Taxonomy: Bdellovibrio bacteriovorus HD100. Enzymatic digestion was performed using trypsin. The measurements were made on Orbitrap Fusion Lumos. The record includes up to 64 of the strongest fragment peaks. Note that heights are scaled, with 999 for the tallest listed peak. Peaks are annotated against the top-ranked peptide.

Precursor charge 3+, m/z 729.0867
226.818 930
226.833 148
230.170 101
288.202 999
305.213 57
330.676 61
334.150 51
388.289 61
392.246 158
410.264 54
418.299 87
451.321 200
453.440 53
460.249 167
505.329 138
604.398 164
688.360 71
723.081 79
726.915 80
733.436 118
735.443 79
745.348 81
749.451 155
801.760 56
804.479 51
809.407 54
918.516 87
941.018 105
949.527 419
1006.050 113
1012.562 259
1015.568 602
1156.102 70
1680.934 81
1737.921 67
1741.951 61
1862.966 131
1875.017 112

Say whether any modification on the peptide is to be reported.
Yes - a TMTpro tag on the N-terminus and a TMTpro tag on K8.

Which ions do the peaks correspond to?
288.202 → y2 +LR
460.249 → y4 +GD
688.360 → y6 +VE
726.915 → y10^2
1680.934 → y12 +VE
392.246 → b1 +[+304.2071]-S
505.329 → b2 +I
604.398 → b3 +V
733.436 → b4 +E
804.479 → b5 +A
918.516 → b6 +N
749.451 → b8^2 +FK[+304.2071]
949.527 → b12^2
941.018 → b12-NH3^2
723.081 → prec-H2O^3
305.213 → intact tag

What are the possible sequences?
{"[+304.2071]-SIVEANFK[+304.2071]VEGDLR": "near certain"}

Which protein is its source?
Small ribosomal subunit protein uS13 (rpsM, Q6MJ33), residues 58 to 71.

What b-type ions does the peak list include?
b1, b2, b3, b4, b5, b6, b8 and b12.

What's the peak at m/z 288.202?
The identity of the m/z 288.202 peak is y2: the last 2 residues (LR), charge 1+.